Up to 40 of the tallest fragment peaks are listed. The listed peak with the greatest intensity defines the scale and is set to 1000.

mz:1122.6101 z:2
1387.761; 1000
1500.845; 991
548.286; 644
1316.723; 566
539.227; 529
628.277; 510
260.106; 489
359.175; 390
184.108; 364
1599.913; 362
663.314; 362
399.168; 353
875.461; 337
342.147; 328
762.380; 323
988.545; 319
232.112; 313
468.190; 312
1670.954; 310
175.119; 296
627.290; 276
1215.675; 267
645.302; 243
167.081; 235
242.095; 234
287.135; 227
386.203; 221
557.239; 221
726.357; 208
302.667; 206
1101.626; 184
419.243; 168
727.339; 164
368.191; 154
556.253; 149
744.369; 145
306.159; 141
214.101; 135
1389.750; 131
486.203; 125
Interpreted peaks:
- y1, 175.119
- a2, 232.112
- b2-18, 242.095
- b2, 260.106
- ATN internal, 287.135
- y2, 306.159
- b3-17, 342.147
- b3, 359.175
- b4-17, 399.168
- y3, 419.243
- b5-17, 486.203
- y4, 548.286
- b6-18, 556.253
- b6-17, 557.239
- b7-18, 627.290
- b7-17, 628.277
- b7, 645.302
- y5, 663.314
- b8-18, 726.357
- b8-17, 727.339
- b8, 744.369
- y6, 762.380
- y7, 875.461
- y8, 988.545
- y9, 1101.626
- y10, 1215.675
- y11, 1316.723
- y12, 1387.761
- y13, 1500.845
- y14, 1599.913
- y15, 1670.954
Best hit: QMVGSAAVIATNLLLVDEIMR
Chance of being right: 99%
Modified residues: none; Molecular formula: C97H170N26O30S2; Calculated monoisotopic mass: 2243.2018 Da; Explained intensity: 82%; Taxon: Echinococcus multilocularis; Neutral mass: 2243.206 Da

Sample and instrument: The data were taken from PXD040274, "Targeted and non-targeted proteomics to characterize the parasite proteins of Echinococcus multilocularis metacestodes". Sample from Echinococcus multilocularis. Sample details: material: metacestode vesicle tissue; method: nanoLC C18, Q Exactive, data-dependent label-free. Proteolysis: trypsin. The peptide ions were fragmented by HCD.